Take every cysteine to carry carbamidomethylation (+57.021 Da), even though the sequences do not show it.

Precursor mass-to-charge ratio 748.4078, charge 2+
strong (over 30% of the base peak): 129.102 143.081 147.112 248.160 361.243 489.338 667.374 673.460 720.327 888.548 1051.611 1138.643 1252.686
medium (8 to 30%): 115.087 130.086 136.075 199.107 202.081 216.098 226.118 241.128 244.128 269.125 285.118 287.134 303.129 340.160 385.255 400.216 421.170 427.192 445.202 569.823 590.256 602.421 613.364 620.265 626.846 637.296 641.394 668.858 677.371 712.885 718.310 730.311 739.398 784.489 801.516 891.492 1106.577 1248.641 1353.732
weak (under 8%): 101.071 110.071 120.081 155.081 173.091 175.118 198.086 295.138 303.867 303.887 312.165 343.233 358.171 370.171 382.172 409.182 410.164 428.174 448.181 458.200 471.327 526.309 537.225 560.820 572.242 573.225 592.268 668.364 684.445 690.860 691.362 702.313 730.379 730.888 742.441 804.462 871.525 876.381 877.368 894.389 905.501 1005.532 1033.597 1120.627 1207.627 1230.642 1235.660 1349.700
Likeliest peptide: AATNSYSQALKLTK
ID confidence: 99%
PTMs: none | Monoisotopic mass: 1494.8042 Da | Precursor mass error: -2.1 ppm | Matched intensity: 70% | Backbone bonds with an ion: 13 of 13 | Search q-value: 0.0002 | From protein: Protein unc-45 homolog B (UNC45B, Q8IWX7) | Position in protein: 24-37 | Organism: Homo sapiens | Stretches of unproven order: none
Ions assigned: 101.071 (imm(Q)), 115.087 (a2), 129.102 (y1-H2O), 130.086 (y1-NH3), 136.075 (imm(Y)), 143.081 (b2), 147.112 (y1), 155.081 (int AT-H2O), 173.091 (int AT), 198.086 (int TN-H2O), 202.081 (int NS), 216.098 (int TN), 226.118 (b3-H2O), 244.128 (b3), 248.160 (y2), 269.125 (int ATN-H2O), 285.118 (int TNS-H2O), 287.134 (int ATN), 303.129 (int TNS), 340.160 (b4-H2O), 343.233 (y3-H2O), 358.171 (b4), 361.243 (y3), 400.216 (int SQAL), 427.192 (b5-H2O), 428.174 (b5-NH3), 445.202 (b5), 471.327 (y4-H2O), 489.338 (y4), 526.309 (y9++), 560.820 (y10-H2O++), 569.823 (y10++), 590.256 (b6-H2O), 602.421 (y5), 626.846 (y11++), 668.364 (y12-H2O++), 668.858 (y12-NH3++), 673.460 (y6), 677.371 (y12++), 712.885 (y13++), 739.398 (precursor-H2O++), 784.489 (y7-NH3), 801.516 (y7), 871.525 (y8-NH3), 876.381 (b9-H2O), 877.368 (b9-NH3), 888.548 (y8), 894.389 (b9), 1033.597 (y9-H2O), 1051.611 (y9), 1120.627 (y10-H2O), 1138.643 (y10), 1230.642 (b12-H2O), 1235.660 (y11-NH3), 1252.686 (y11), 1349.700 (b13), 1353.732 (y12)

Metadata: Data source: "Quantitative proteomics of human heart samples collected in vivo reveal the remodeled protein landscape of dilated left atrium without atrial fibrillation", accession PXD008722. Taxon: Homo sapiens. Recorded for this sample: material: right atrium biopsy; clinical group: mitral valve regurgitation; fraction: 12. The proteins had been digested by trypsin. The instrument in this experiment was Q Exactive; ions were fragmented by HCD.